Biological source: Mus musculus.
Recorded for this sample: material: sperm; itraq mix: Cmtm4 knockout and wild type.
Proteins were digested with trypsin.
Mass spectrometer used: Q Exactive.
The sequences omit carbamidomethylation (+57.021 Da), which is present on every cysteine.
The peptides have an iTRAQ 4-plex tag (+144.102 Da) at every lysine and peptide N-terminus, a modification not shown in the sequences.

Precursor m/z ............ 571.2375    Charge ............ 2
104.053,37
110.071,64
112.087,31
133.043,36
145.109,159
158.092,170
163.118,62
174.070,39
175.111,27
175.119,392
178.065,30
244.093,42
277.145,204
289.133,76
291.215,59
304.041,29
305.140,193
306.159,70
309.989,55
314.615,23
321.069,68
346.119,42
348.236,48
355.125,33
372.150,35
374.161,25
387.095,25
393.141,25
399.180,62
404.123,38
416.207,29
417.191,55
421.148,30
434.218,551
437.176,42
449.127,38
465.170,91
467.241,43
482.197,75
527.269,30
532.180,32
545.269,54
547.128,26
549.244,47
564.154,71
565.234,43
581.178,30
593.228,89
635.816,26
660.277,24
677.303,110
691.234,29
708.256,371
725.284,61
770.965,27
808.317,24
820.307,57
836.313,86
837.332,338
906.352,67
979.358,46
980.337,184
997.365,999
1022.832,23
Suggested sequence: CCQDQMR - very high
Formula: C39[13C]3H72N15[15N]O15S3
Bond coverage: 6 of 6
Source protein: Tektin-5 (Tekt5, G5E8A8)
Location: 224-230
Observed mass: 1140.460 Da
Assigned peaks:
104.053,37 (imm. M)
110.071,64 (unknown)
112.087,31 (imm. R-NH3)
133.043,36 (imm. C(cam))
145.109,159 (intact tag)
158.092,170 (y1-NH3)
163.118,62 (unknown)
174.070,39 (unknown)
175.111,27 (unknown)
175.119,392 (y1)
178.065,30 (unknown)
244.093,42 (QD internal)
277.145,204 (a1)
289.133,76 (y2-NH3)
291.215,59 (unknown)
304.041,29 (unknown)
305.140,193 (b1)
306.159,70 (y2)
309.989,55 (unknown)
314.615,23 (unknown)
321.069,68 (unknown)
346.119,42 (unknown)
348.236,48 (unknown)
355.125,33 (unknown)
372.150,35 (QDQ internal)
374.161,25 (unknown)
387.095,25 (unknown)
393.141,25 (unknown)
399.180,62 (unknown)
404.123,38 (CQD internal)
416.207,29 (y3-H2O)
417.191,55 (y3-NH3)
421.148,30 (unknown)
434.218,551 (y3)
437.176,42 (a2)
449.127,38 (unknown)
465.170,91 (b2)
467.241,43 (unknown)
482.197,75 (unknown)
527.269,30 (unknown)
532.180,32 (CQDQ internal)
545.269,54 (unknown)
547.128,26 (unknown)
549.244,47 (y4)
564.154,71 (unknown)
565.234,43 (a3)
581.178,30 (unknown)
593.228,89 (b3)
635.816,26 (unknown)
660.277,24 (y5-NH3)
677.303,110 (y5)
691.234,29 (b4-NH3)
708.256,371 (b4)
725.284,61 (unknown)
770.965,27 (unknown)
808.317,24 (a5)
820.307,57 (y6-NH3)
836.313,86 (b5)
837.332,338 (y6)
906.352,67 (unknown)
979.358,46 (unknown)
980.337,184 (unknown)
997.365,999 (unknown)
1022.832,23 (unknown)